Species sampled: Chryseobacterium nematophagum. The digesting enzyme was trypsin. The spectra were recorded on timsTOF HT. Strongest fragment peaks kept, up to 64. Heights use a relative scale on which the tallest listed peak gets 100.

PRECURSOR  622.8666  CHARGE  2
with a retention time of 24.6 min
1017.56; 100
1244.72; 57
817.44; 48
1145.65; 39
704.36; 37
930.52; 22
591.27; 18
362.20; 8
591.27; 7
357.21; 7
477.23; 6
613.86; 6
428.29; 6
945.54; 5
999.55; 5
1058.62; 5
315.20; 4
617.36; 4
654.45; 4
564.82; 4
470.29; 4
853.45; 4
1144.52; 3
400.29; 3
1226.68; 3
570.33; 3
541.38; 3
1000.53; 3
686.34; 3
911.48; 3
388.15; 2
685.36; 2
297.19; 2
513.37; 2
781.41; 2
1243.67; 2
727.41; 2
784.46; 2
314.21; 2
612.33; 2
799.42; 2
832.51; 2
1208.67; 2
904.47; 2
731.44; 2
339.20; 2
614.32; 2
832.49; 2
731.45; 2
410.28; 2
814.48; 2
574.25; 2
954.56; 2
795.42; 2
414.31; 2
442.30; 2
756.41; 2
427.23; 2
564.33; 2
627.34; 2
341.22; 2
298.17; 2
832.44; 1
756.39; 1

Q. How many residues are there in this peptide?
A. Peptide length = 12 residues.

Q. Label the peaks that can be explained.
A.
1017.56 y10
1244.72 precursor
817.44 y8
1145.65 y11
704.36 y7
930.52 y9
591.27 y6
362.20 y4
477.23 y5
613.86 precursor-H2O²⁺
428.29 b4
999.55 y10-H2O
315.20 b3
654.45 b6
564.82 y11-NH3²⁺
400.29 a4
541.38 b5
1000.53 y10-NH3
686.34 y7-H2O
388.15 NDAS internal
297.19 b3-H2O
513.37 a5
410.28 b4-H2O
574.25 y6-NH3
954.56 b9
442.30 KSII internal
564.33 y11-H2O²⁺
298.17 b3-NH3

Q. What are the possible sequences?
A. VKSIIINDASGK [very strong]

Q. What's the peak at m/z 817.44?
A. m/z: 817.44 | Ion: y8 | Description: the last 8 residues (IINDASGK), charge 1+